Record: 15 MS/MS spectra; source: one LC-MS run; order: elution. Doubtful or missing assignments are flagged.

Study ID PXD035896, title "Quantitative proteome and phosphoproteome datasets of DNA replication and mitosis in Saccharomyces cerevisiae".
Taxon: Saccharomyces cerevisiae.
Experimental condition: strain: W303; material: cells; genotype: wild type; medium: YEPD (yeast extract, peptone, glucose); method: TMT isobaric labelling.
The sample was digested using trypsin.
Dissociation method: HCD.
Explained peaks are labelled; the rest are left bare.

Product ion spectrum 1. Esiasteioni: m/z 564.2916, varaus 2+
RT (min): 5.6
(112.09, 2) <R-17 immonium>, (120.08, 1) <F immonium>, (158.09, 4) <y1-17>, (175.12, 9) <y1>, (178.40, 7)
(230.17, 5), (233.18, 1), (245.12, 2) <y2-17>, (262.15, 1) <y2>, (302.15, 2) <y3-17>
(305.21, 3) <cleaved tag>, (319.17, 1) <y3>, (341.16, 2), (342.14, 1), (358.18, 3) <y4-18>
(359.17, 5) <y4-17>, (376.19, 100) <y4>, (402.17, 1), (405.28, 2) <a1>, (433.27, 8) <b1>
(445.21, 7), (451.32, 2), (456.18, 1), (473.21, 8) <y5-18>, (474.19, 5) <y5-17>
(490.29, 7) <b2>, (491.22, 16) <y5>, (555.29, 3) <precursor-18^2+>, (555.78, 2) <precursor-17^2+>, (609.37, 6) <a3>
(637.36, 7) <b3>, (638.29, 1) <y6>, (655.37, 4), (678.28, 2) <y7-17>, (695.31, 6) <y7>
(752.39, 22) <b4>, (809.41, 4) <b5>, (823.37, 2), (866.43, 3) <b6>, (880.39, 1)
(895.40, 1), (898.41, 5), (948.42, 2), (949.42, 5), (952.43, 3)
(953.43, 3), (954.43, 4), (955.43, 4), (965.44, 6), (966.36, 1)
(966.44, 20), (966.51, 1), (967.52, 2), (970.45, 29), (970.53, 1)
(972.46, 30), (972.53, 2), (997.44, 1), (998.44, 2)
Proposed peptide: [+304.2071]-QGFN[+0.9840]GGSR
P(correct): 99%
Other possibilities: n/a
Precursor error: -0.5 ppm | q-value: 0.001

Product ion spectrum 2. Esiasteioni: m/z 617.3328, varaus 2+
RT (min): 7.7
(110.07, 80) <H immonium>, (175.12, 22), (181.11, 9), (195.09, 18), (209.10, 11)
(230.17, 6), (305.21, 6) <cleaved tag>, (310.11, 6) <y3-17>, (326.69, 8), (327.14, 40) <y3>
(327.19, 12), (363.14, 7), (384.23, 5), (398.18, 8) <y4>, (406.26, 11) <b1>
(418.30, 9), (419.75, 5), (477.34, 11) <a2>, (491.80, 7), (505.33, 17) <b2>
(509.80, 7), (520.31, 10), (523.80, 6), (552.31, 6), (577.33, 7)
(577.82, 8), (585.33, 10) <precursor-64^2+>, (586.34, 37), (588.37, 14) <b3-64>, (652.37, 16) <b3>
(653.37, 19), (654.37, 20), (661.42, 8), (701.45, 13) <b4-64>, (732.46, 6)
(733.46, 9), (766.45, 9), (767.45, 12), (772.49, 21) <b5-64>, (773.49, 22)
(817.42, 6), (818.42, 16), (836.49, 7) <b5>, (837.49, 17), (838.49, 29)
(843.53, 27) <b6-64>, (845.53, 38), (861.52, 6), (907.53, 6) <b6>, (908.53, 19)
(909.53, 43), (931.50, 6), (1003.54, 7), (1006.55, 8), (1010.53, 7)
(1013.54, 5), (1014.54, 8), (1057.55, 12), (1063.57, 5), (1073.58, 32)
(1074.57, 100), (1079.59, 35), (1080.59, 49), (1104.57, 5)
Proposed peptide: [+304.2071]-TVM[+15.9949]IAAHGN
P(correct): 60%
Other possibilities: n/a

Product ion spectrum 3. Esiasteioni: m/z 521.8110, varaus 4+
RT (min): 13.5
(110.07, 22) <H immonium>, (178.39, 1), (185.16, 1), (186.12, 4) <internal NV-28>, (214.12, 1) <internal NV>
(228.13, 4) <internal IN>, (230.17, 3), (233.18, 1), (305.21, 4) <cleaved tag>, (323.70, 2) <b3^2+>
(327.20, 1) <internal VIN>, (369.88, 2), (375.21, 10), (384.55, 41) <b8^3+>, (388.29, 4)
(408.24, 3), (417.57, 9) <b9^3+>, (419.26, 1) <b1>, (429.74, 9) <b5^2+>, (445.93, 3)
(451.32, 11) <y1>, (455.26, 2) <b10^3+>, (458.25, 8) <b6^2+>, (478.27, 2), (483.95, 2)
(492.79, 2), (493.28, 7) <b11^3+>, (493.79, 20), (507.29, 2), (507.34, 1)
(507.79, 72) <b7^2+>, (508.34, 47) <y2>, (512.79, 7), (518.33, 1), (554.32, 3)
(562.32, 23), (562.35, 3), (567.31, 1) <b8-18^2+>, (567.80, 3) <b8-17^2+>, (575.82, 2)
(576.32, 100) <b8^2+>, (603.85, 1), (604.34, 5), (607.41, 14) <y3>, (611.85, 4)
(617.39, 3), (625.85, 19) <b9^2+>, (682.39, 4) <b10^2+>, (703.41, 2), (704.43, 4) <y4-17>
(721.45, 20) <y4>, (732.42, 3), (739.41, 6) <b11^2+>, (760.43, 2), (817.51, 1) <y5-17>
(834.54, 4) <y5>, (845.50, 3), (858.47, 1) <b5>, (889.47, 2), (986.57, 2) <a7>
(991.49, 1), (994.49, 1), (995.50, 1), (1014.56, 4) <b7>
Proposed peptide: [+304.2071]-NARPDGVHVINVGK[+304.2071]
P(correct): 99%
Other possibilities: n/a
Precursor error: +0.1 ppm | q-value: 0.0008

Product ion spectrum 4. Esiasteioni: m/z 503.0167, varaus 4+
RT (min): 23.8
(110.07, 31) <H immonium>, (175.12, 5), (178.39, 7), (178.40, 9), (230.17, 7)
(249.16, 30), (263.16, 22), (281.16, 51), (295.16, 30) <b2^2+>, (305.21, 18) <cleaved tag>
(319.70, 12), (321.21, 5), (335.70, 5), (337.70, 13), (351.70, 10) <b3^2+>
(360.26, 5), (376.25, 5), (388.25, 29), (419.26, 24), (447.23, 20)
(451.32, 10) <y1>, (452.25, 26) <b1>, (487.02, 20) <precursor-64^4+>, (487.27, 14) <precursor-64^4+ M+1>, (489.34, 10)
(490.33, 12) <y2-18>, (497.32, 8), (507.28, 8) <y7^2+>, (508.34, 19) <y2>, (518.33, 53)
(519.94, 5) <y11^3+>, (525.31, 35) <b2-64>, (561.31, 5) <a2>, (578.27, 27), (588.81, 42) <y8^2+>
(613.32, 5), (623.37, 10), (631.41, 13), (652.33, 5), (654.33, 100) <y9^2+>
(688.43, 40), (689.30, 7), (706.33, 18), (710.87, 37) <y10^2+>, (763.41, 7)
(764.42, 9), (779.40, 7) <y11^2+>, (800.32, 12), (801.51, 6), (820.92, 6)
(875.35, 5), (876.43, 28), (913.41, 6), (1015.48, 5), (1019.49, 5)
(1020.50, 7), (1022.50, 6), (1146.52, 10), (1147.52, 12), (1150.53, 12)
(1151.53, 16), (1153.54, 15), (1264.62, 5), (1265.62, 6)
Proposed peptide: [+304.2071]-M[+15.9949]HLMYTLGPDGK[+304.2071] and a sodium ion in place of a proton (+21.982 Da), position not fixed by the fragments
P(correct): 90%
Other possibilities: n/a

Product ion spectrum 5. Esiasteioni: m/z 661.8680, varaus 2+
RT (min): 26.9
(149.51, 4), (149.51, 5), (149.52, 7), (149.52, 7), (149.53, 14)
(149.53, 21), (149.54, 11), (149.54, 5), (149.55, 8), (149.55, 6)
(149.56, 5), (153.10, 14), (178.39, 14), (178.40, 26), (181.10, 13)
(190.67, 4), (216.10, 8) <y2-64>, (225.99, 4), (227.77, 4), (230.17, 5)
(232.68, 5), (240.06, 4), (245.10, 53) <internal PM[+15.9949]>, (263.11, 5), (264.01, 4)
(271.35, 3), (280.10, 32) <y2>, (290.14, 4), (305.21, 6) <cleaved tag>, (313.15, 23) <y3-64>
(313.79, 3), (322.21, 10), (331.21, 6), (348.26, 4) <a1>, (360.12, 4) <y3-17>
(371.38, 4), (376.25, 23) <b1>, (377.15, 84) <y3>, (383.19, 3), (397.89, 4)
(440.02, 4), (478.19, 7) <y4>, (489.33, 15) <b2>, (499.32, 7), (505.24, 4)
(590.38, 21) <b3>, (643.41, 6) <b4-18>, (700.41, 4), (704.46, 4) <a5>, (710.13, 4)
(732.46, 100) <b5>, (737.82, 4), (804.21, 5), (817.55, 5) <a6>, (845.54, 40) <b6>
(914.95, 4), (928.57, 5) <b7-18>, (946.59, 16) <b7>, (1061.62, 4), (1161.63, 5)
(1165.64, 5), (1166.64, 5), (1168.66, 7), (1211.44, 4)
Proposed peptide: [+304.2071]-ALTAAITPM[+15.9949]N
P(correct): 99%
Other possibilities: n/a
Precursor error: -1.6 ppm | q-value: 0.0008

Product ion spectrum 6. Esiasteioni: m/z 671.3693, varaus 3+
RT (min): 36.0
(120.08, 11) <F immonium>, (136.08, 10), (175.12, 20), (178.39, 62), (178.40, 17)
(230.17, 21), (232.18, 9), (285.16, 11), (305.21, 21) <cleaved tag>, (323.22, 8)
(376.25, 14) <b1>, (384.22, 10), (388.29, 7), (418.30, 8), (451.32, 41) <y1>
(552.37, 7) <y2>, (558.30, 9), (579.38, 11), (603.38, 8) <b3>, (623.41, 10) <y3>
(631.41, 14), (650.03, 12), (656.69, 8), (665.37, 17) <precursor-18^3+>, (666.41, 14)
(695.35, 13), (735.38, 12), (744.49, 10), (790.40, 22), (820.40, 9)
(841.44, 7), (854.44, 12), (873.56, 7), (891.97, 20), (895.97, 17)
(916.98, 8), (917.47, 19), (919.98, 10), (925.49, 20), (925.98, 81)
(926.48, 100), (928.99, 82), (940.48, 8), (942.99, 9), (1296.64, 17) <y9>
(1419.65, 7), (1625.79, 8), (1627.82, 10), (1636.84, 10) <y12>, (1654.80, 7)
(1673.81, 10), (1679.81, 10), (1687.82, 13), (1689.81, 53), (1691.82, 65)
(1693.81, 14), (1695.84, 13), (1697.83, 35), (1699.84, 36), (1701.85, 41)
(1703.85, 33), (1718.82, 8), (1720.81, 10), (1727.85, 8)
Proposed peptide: [+304.2071]-ANLLSSSNFEATK[+304.2071] + a sodium ion in place of a proton (+21.982 Da) (site open)
P(correct): 40%
Other possibilities: n/a

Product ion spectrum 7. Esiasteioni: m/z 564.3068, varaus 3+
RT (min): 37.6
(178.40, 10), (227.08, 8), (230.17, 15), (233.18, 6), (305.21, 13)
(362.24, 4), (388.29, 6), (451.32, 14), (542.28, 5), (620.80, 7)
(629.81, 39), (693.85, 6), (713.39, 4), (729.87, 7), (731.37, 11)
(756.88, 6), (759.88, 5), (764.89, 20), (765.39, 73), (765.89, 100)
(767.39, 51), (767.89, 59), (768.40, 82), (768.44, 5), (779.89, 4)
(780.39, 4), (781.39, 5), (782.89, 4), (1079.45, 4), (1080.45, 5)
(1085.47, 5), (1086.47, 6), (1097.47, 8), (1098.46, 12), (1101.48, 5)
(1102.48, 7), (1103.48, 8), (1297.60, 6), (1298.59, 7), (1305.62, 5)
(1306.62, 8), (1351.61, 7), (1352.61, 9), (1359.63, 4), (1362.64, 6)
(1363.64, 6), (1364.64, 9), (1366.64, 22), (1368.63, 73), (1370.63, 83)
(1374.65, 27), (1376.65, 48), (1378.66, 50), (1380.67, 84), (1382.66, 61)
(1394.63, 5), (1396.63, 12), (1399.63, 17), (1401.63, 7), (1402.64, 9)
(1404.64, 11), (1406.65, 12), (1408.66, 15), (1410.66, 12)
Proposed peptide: no confident match

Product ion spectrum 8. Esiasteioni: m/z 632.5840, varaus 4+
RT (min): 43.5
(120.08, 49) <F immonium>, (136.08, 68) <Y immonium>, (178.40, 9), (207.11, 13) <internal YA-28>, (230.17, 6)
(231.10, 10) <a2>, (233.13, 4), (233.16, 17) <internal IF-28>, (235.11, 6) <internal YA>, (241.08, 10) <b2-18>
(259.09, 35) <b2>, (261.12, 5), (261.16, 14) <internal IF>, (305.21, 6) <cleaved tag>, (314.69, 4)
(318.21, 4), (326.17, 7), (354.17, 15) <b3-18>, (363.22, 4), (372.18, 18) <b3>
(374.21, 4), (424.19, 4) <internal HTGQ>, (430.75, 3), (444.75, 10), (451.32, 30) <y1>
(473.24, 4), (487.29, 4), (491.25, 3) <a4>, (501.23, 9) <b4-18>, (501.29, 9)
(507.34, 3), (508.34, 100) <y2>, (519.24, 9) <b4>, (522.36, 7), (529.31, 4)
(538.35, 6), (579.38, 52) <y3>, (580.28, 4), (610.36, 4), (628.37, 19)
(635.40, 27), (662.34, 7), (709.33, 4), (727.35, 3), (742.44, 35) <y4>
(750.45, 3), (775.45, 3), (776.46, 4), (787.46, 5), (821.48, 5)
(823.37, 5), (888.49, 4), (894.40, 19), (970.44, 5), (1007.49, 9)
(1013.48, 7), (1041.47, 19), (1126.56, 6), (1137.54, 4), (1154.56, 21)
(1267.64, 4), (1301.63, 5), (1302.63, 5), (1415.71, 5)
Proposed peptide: EEIFIANEGVHTGQFIYAGK[+304.2071]
P(correct): 90%
Other possibilities: n/a
Precursor error: -0.4 ppm | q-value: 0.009

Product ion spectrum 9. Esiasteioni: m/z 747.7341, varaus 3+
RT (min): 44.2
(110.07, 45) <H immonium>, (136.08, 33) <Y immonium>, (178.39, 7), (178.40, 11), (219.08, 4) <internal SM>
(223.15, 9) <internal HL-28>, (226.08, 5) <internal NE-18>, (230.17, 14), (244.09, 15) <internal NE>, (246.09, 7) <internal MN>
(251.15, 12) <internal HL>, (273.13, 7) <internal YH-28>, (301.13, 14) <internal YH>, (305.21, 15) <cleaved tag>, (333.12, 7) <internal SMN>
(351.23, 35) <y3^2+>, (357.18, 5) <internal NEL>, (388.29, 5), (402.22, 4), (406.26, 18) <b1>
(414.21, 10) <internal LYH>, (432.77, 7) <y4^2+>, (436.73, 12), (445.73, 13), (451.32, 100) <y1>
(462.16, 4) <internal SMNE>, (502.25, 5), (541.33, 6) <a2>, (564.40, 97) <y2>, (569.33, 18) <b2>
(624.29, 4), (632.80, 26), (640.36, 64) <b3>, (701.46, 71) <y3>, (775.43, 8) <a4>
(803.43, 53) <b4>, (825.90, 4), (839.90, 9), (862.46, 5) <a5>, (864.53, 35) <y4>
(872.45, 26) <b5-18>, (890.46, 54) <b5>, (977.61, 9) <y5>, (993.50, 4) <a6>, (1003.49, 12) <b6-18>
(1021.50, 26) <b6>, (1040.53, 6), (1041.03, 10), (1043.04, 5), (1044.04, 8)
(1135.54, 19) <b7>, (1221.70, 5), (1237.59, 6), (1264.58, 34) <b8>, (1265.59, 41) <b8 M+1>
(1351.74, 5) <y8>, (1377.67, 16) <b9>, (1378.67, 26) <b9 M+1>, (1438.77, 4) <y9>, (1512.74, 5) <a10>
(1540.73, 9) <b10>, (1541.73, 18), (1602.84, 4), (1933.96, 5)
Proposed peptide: [+304.2071]-TYAYSMNELYHLK[+304.2071]
P(correct): 99%
Other possibilities: n/a
Precursor error: +0.4 ppm | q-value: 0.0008

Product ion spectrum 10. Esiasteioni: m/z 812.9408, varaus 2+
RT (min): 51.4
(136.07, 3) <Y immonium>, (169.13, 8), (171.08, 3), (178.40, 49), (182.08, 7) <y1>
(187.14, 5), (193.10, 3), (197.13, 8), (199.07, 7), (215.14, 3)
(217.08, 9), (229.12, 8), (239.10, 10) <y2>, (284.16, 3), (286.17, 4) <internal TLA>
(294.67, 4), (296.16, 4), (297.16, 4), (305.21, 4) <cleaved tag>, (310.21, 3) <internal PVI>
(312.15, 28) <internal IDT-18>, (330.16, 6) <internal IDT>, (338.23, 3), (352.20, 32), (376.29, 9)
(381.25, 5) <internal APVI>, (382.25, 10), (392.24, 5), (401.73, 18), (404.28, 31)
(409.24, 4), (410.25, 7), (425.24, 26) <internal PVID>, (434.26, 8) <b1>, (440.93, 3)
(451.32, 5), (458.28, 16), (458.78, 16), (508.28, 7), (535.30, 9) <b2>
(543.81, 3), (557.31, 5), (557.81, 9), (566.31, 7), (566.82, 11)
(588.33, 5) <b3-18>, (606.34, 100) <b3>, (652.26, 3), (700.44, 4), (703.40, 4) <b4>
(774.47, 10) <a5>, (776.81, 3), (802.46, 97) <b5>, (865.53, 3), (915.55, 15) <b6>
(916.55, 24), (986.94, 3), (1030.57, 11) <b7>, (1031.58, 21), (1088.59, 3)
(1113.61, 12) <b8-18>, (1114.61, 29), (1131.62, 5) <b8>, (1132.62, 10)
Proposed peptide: [+304.2071]-ETAPVIDTLAAGY
P(correct): 99%
Other possibilities: n/a
Precursor error: -0.6 ppm | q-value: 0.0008

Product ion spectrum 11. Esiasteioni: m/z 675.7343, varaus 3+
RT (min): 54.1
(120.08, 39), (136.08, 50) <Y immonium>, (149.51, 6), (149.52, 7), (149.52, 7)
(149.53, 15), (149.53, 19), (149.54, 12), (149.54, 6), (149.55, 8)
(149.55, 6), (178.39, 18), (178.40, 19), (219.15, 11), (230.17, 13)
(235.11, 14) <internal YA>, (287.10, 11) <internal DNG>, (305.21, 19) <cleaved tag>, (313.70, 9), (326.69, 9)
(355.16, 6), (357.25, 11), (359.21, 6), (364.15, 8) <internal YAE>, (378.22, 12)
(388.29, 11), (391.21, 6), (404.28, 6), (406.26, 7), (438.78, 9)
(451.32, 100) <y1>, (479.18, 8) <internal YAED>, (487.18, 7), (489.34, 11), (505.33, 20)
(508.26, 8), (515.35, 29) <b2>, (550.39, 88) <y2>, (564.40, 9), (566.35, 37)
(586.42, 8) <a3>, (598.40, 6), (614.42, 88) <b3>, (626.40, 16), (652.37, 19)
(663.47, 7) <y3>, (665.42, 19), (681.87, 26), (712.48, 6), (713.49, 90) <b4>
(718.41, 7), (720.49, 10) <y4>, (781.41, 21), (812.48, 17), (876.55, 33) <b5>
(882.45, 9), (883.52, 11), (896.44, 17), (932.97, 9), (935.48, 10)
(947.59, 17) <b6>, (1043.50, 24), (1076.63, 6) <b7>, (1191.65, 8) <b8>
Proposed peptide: [+304.2071]-PLVVYAEDNGIVK[+304.2071]
P(correct): 99%
Other possibilities: n/a
Precursor error: +0.4 ppm | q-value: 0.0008

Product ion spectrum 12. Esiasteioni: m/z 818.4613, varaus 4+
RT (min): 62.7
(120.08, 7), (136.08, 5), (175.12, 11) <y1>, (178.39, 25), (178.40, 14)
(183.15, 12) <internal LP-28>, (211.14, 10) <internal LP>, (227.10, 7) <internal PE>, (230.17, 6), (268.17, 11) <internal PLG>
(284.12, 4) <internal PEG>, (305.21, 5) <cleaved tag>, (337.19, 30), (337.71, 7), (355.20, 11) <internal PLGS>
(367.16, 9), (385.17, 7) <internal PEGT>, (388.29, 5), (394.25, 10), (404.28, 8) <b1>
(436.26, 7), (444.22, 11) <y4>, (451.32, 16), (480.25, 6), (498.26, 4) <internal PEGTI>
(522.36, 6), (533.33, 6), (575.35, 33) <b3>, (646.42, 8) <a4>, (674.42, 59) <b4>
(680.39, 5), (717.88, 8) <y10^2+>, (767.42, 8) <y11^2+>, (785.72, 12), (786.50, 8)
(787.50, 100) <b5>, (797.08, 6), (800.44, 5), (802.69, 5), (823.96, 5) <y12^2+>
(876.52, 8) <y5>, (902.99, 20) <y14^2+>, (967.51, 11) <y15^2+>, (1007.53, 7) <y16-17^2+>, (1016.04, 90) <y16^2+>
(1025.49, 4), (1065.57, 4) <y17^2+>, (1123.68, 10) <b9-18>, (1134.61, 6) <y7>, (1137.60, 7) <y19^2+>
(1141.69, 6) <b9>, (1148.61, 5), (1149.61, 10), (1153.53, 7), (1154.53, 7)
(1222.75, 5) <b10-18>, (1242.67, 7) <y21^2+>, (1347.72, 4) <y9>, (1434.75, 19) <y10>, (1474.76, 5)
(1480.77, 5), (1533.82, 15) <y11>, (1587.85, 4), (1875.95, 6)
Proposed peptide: [+304.2071]-VGNVLPLGSVPEGTIVSNVEEK[+304.2071]PGDR
P(correct): 99%
Other possibilities: n/a
Precursor error: +1.4 ppm | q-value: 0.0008

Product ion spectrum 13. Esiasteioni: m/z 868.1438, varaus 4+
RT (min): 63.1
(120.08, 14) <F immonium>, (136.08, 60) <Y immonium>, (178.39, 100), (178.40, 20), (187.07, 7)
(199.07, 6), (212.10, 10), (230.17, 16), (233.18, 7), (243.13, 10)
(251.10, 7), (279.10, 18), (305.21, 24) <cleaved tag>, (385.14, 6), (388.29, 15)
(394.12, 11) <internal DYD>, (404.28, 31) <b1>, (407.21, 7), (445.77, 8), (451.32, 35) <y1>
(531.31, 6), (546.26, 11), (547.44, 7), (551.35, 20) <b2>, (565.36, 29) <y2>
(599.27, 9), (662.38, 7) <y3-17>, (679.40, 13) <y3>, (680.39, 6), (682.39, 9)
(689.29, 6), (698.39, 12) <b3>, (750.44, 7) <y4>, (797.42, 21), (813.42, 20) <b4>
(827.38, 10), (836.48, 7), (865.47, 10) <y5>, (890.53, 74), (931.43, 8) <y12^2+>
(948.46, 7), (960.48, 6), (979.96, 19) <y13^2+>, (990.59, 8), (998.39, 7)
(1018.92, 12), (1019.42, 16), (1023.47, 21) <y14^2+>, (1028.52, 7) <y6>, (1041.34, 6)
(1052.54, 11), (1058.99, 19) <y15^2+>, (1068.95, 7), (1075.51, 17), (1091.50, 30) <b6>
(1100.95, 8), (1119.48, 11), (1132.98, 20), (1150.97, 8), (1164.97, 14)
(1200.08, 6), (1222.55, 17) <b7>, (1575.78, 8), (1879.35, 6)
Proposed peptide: [+304.2071]-VFM[+15.9949]DYDMMASPNYEYEIYDANNK[+304.2071], carrying a sodium ion in place of a proton (+21.982 Da) at an undetermined site
P(correct): 80%
Other possibilities: [+304.2071]-VFMDYDM[+15.9949]MASPNYEYEIYDANNK[+304.2071] + a sodium ion in place of a proton (+21.982 Da) (site open) [10%]
Same sequence; the site is what is uncertain.

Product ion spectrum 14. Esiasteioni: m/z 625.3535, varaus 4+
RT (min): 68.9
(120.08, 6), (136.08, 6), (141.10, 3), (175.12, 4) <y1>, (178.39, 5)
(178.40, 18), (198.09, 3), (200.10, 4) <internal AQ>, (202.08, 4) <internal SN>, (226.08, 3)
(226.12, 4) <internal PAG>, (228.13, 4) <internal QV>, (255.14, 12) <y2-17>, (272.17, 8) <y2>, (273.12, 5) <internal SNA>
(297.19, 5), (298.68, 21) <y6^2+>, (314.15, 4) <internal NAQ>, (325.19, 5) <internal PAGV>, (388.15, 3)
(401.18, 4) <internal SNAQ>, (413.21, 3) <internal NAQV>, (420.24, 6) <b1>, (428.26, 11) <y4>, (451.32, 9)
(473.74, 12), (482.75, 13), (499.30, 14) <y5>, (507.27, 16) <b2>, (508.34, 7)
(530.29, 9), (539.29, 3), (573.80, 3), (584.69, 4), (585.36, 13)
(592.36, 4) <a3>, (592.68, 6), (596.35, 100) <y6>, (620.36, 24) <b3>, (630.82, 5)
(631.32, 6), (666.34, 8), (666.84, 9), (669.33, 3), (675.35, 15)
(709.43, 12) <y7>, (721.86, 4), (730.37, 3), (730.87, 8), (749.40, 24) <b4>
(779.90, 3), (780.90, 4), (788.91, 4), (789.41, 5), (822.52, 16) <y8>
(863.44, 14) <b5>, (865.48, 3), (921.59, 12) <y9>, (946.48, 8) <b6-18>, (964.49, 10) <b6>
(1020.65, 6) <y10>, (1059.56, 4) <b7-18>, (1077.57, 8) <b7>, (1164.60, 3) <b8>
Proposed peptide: [+304.2071]-DSIENTLSNAQVVLIPAGVPR at M+1
P(correct): 99%
Other possibilities: n/a
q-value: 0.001

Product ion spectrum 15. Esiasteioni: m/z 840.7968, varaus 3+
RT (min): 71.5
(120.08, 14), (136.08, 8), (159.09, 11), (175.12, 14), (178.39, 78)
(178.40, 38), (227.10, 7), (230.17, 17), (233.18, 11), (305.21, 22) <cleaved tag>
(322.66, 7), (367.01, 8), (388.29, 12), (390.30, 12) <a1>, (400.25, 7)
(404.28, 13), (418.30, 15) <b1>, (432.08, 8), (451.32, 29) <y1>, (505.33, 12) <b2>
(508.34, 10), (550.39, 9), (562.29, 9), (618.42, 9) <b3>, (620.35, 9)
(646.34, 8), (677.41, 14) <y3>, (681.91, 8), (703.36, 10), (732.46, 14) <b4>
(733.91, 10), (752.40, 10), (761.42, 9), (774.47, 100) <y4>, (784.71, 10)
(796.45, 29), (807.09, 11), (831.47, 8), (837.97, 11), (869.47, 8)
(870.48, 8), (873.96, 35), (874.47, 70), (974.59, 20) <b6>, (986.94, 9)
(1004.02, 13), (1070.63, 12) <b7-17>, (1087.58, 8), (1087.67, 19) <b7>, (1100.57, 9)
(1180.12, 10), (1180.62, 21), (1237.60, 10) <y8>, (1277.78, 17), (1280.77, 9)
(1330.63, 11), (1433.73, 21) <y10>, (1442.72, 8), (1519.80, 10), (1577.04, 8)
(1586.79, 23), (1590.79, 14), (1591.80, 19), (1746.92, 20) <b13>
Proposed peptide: [+304.2071]-ISLNLELPVPDNDPPEK[+304.2071] plus a sodium ion in place of a proton (+21.982 Da), site not determined
P(correct): 90%
Other possibilities: n/a